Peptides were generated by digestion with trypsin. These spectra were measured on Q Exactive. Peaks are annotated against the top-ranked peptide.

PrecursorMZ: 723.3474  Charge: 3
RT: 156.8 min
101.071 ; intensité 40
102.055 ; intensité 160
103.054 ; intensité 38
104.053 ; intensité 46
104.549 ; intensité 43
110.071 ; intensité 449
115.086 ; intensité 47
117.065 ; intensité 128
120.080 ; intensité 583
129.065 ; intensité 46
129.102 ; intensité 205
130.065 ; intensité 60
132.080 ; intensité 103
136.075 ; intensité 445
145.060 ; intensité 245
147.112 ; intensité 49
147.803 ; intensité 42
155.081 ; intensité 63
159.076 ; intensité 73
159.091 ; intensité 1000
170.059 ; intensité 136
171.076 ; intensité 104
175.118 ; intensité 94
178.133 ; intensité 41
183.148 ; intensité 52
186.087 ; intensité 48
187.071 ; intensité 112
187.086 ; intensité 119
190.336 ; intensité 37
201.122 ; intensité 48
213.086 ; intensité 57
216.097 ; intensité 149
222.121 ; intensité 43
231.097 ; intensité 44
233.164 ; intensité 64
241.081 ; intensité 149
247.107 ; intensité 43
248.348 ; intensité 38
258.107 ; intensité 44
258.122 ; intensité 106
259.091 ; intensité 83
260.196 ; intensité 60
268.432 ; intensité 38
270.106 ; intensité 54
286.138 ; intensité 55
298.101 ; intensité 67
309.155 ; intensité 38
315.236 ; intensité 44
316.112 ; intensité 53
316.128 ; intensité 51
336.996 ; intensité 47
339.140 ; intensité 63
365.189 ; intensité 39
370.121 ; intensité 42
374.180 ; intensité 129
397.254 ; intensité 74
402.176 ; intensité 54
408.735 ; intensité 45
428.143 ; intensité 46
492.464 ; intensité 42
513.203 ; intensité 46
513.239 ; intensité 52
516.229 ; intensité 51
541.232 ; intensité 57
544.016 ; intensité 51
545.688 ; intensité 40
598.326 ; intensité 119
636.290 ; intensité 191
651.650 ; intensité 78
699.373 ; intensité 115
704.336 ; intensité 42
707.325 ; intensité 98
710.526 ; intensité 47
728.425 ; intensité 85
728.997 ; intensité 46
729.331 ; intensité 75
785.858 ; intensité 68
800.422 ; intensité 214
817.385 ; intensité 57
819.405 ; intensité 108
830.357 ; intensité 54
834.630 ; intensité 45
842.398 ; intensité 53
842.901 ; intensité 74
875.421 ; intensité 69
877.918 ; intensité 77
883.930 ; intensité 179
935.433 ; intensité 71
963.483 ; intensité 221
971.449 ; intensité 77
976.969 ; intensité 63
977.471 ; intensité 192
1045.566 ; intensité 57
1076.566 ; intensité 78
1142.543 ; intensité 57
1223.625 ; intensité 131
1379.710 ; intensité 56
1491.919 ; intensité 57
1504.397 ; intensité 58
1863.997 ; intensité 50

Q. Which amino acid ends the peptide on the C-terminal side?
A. That is lysine (K).

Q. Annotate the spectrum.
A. 101.071 internal GA-CO; 102.055 E immonium; 110.071 H immonium; 117.065 a2; 120.080 F immonium; 129.065 internal GA; 129.102 y1-H2O; 136.075 Y immonium; 145.060 b2; 147.112 y1; 159.076 internal EG-CO; 159.091 W immonium; 187.071 internal EG; 216.097 b3; 231.097 internal EE-CO; 241.081 internal EE-H2O; 258.122 internal AW; 259.091 internal EE; 260.196 y2; 286.138 internal EGV; 298.101 internal EEG-H2O; 316.112 internal EEG; 316.128 internal WE; 339.140 internal SNH; 365.189 internal NHI; 374.180 a4; 397.254 y3; 402.176 b4; 513.203 b5-H2O; 598.326 y5; 651.650 y16+++; 699.373 y6; 800.422 y7; 819.405 y14++; 875.421 y15-NH3++; 883.930 y15++; 963.483 y8; 976.969 y16++; 1076.566 y9; 1223.625 y10; 1379.710 y12

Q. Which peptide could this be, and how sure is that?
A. SGAWEEEGVFLYTTSNHIK
Assignment confidence: 0.99
Apparently also in the isolation window: RQDLDDSLQAHQYLADANEAGSWMR, charge 4, m/z 723.34; its peaks: 175.118 y1; 636.290 y5; 707.325 y6; 830.357 b7; 1142.543 b10